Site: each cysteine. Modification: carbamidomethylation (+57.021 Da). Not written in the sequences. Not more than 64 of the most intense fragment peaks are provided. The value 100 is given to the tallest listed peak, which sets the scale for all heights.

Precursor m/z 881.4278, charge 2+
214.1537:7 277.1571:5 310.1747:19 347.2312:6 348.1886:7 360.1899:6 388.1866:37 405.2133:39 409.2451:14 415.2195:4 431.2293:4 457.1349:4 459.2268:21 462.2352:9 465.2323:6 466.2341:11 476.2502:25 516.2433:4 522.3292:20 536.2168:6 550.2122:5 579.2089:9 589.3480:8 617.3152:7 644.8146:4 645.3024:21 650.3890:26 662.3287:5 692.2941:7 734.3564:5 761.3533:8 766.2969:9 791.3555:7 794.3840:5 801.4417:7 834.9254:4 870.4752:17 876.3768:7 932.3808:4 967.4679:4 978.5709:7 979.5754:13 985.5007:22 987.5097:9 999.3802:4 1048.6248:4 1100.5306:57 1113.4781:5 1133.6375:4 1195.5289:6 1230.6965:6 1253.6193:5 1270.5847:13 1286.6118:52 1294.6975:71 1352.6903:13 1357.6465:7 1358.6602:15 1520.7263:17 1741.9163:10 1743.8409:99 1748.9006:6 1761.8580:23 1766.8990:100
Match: QLYAWDDGYQIVYK 99%
Modifications: none; Elemental formula: C84H116N18O24; Calculated mass: 1760.8410 Da; Mass error: +0.0 ppm; Matched intensity: 46%; Protein match: Olfactomedin-like protein 3 (OLFML3, Q9NRN5); Position in protein: 383-396; Precursor neutral mass: 1760.841 Da
What each peak is:
214.1537 7 a2
277.1571 5 internal-LY
310.1747 19 y2
347.2312 6 ?
348.1886 7 ?
360.1899 6 ?
388.1866 37 b3-NH3
405.2133 39 b3
409.2451 14 y3
415.2195 4 ?
431.2293 4 ?
457.1349 4 ?
459.2268 21 b4-NH3
462.2352 9 internal-GYQI
465.2323 6 ?
466.2341 11 ?
476.2502 25 b4
516.2433 4 ?
522.3292 20 y4
536.2168 6 internal-YAWD
550.2122 5 ?
579.2089 9 ?
589.3480 8 ?
617.3152 7 ?
644.8146 4 ?
645.3024 21 b5-NH3
650.3890 26 y5
662.3287 5 b5
692.2941 7 ?
734.3564 5 ?
761.3533 8 ?
766.2969 9 ?
791.3555 7 ?
794.3840 5 ?
801.4417 7 ?
834.9254 4 ?
870.4752 17 y7
876.3768 7 ?
932.3808 4 b8-NH3
967.4679 4 ?
978.5709 7 ?
979.5754 13 ?
985.5007 22 y8
987.5097 9 ?
999.3802 4 ?
1048.6248 4 ?
1100.5306 57 y9
1113.4781 5 ?
1133.6375 4 ?
1195.5289 6 ?
1230.6965 6 ?
1253.6193 5 ?
1270.5847 13 ?
1286.6118 52 y10
1294.6975 71 ?
1352.6903 13 ?
1357.6465 7 y11
1358.6602 15 ?
1520.7263 17 y12
1741.9163 10 ?
1743.8409 99 ?
1748.9006 6 ?
1761.8580 23 precursor
1766.8990 100 ?

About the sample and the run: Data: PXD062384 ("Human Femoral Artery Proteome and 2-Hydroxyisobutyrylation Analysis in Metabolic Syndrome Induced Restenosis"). This one is from Homo sapiens. The protease here was trypsin. Acquisition was done on timsTOF Pro. Note that fragments of known charge are reported as if singly charged.